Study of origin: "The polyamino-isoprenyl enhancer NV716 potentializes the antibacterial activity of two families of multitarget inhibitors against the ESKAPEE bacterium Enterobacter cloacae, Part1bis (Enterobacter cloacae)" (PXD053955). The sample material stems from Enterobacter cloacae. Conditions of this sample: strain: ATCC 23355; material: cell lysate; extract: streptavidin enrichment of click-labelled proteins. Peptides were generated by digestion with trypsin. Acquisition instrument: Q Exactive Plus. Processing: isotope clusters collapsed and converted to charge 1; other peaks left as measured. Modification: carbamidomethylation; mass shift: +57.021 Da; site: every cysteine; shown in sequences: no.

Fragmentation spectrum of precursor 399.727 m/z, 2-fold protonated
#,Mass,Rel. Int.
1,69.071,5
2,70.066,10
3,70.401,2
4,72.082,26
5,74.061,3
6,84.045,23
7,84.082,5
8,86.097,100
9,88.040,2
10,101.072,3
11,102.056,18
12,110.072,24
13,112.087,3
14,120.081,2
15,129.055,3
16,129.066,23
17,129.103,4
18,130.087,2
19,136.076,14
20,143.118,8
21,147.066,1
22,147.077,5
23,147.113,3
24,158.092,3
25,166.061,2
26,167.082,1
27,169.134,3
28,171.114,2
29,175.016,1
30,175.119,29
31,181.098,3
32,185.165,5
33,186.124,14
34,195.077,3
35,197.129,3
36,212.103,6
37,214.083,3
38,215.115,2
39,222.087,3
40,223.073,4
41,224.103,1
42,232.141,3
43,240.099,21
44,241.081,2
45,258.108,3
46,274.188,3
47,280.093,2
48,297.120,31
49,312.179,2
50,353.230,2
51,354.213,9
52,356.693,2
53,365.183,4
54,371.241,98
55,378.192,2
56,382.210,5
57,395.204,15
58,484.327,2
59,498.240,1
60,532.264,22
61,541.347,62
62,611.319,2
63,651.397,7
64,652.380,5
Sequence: EQGLPVR (0.99)
Modifications: none
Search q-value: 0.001
Precursor neutral mass: 797.439 Da
Order not fixed by the main ion series: E1-Q2
Labelled peaks: 70.066: Imm-P; 72.082: Imm-V; 84.045: Imm-E-H2O; 86.097: Imm-L/I; 101.072: Imm-Q; 102.056: a1; 112.087: Imm-R-NH3; 143.118: int. GL-CO; 158.092: y1-NH3; 169.134: int. PV-CO; 171.114: int. GL; 175.119: y1; 197.129: int. PV; 240.099: b2-H2O; 241.081: b2-NH3; 258.108: b2; 274.188: y2; 297.120: b3-H2O; 353.230: y3-H2O; 354.213: y3-NH3; 371.241: y3; 484.327: y4; 541.347: y5; 652.380: y6-NH3